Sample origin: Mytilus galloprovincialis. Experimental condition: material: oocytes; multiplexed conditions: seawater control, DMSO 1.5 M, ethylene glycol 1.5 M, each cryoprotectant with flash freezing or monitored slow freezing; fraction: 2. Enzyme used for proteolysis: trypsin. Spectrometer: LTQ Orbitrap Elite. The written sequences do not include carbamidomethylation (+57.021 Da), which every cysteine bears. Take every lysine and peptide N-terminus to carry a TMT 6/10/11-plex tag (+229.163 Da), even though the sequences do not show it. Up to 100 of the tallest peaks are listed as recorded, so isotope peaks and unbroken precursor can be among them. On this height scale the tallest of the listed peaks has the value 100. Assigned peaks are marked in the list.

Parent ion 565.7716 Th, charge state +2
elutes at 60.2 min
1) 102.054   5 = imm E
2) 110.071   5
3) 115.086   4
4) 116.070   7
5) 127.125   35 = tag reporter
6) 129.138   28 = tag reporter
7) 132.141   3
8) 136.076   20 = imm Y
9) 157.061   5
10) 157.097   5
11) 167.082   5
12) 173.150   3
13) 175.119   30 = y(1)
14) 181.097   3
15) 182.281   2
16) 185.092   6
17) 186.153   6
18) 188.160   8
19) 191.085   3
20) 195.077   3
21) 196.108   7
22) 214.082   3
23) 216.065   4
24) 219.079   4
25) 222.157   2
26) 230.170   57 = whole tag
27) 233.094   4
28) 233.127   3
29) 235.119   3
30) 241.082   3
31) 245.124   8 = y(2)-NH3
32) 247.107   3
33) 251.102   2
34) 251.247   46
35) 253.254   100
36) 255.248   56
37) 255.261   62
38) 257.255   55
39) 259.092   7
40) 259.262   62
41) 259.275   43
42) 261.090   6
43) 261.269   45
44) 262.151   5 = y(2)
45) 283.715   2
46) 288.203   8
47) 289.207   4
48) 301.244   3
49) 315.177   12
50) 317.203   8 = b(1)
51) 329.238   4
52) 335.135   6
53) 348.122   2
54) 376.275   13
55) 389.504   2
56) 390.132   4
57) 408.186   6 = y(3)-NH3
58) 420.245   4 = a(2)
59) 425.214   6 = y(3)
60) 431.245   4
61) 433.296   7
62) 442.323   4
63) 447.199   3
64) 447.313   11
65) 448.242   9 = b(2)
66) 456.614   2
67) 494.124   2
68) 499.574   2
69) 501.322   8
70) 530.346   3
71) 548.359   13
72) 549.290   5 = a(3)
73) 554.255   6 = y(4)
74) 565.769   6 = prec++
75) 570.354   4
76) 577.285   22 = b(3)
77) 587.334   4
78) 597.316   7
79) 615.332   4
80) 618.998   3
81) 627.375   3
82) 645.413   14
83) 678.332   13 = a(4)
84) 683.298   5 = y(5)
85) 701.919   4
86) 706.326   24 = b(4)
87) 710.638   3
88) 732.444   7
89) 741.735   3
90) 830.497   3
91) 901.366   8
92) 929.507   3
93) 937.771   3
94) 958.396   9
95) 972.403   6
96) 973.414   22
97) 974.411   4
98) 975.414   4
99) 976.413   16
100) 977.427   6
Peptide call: SMEEYSR [fairly confident, 90%]
Modifications: only the fixed ones | Formula: C44[13C]4H76N11[15N]O17S | Calculated mass: 1129.5277 Da | Error: +0.9 ppm | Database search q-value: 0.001 | Observed mass: 1129.529 Da